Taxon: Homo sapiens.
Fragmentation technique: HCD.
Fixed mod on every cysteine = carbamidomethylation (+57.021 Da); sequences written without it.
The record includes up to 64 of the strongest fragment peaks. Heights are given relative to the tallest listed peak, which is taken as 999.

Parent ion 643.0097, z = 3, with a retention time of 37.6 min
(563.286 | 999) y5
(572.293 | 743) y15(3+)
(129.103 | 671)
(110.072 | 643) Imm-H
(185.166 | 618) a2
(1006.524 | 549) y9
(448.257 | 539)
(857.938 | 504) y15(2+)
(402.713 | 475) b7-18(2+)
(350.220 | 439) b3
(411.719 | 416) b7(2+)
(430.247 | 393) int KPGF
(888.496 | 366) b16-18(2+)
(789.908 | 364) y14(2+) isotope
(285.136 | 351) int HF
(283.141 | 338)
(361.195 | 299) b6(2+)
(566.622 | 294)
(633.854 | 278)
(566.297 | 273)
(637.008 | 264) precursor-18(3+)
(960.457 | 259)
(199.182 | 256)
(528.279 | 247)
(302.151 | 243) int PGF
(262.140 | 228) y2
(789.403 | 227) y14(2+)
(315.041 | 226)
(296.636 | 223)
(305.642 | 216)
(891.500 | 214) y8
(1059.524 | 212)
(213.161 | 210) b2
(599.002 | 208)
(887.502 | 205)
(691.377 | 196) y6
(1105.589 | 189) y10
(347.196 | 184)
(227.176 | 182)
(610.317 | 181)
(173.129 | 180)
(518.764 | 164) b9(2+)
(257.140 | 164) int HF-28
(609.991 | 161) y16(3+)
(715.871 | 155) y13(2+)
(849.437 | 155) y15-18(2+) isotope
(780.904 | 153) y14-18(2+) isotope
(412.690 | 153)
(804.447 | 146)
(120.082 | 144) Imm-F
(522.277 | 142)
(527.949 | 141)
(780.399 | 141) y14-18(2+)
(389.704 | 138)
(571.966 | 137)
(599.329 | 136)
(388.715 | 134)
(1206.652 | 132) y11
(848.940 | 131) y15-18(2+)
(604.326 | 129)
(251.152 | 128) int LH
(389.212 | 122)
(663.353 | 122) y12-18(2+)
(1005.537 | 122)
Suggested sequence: VLHFSHTVDSLKPGFKD (almost certain)
Modified residues: none; Molecular formula: C89H135N23O25; Monoisotopic mass: 1925.9999 Da; Precursor error: +3.8 ppm; Explained intensity: 62%; Protein's organism: Homo sapiens; Order taken from the database: S5-H6, S10-L11, P13-F15, K16-D17